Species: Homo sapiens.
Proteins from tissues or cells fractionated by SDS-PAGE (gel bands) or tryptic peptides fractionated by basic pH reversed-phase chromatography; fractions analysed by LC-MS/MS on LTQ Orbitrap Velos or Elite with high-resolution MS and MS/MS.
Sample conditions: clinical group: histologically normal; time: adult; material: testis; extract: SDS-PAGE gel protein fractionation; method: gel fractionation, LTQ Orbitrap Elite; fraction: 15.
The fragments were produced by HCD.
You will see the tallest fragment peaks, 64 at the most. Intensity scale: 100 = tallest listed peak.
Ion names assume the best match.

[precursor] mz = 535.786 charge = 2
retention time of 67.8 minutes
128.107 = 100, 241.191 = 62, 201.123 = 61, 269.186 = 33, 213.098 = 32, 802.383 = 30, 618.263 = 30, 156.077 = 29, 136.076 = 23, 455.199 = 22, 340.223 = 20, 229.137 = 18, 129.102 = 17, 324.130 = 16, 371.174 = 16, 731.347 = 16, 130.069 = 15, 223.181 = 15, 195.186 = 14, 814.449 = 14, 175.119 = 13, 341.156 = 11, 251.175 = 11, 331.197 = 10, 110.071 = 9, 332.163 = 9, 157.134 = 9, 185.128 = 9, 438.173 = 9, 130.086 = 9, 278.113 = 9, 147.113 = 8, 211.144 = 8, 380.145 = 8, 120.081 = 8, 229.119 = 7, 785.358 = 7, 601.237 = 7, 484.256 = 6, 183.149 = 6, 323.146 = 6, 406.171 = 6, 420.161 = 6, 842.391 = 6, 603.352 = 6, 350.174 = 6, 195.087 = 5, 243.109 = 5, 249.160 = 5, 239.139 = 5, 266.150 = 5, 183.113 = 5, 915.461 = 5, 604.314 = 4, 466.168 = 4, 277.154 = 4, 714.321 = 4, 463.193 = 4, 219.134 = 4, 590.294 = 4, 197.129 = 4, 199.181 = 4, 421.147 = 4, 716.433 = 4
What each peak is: 156.08 y1 +H; 213.10 y2 +G; 341.16 y3 +Q; 455.20 y4 +N; 618.26 y5 +Y; 731.35 y6 +L; 802.38 y7 +A; 915.46 y8 +L; 269.19 b2 +[Acetyl]-LL; 340.22 b3 +A; 195.09 y2-H2O; 323.15 y3-H2O; 324.13 y3-NH3; 438.17 y4-NH3; 601.24 y5-NH3; 714.32 y6-NH3; 785.36 y7-NH3; 251.18 b2-H2O; 128.11 a1; 241.19 a2; 157.13 internal LA-CO; 185.13 internal LA; 243.11 internal NQ; 249.16 internal LY-CO; 277.15 internal LY; 278.11 internal YN; 406.17 internal YNQ; 463.19 internal YNQG; 110.07 Imm-H; 136.08 Imm-Y
Likeliest peptide: [Acetyl]-LLALYNQGH (near certain, 99%)
Modifications: acetylation on the N-terminus
Chemical formula: C49H75N13O14
Share of listed intensity explained: 62%
Bond coverage: 8 of 8
Protein match: Synaptic vesicle membrane protein VAT-1 homolog (VAT1, Q99536)
Position in protein: 345-353
Protein's organism: Homo sapiens